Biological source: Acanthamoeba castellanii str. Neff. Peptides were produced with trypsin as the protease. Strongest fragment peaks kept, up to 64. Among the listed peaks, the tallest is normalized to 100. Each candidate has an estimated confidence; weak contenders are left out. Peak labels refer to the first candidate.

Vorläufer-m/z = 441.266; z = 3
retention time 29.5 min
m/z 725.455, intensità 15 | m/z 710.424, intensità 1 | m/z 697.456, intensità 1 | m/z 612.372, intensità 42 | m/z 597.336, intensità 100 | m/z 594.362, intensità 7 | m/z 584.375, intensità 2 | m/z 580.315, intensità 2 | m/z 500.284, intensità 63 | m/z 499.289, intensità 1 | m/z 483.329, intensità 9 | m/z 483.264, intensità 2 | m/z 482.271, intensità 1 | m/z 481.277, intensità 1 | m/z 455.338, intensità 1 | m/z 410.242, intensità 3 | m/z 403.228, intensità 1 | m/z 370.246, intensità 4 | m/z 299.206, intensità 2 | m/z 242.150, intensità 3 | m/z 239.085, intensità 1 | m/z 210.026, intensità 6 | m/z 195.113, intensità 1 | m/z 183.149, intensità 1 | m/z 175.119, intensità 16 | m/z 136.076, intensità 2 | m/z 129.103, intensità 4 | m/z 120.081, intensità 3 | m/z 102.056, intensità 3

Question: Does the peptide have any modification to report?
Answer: None.

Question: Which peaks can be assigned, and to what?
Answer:
175.119,y1+
403.228,y3+
500.284,y4+
597.336,y5+
710.424,y6+
299.206,b3+
370.246,b4+
483.329,b5+
612.372,b6+
725.455,b7+
482.271,y4-H2O+
580.315,y5-NH3+
594.362,b6-H2O+
455.338,a5+
584.375,a6+
195.113,internal-PP
242.150,internal-GLA
102.056,Imm-E

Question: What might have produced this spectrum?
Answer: KGLALEIPPLDR [99%]

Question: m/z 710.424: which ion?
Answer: At m/z 710.424: y6+, corresponding to the last 6 residues (IPPLDR), charge 1+.

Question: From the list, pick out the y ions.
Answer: y1, y3, y4, y5 and y6.

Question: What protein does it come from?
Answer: Eukaryotic translation elongation factor 2, putative (ACA1_220140, L8GT20), residues 823 to 834.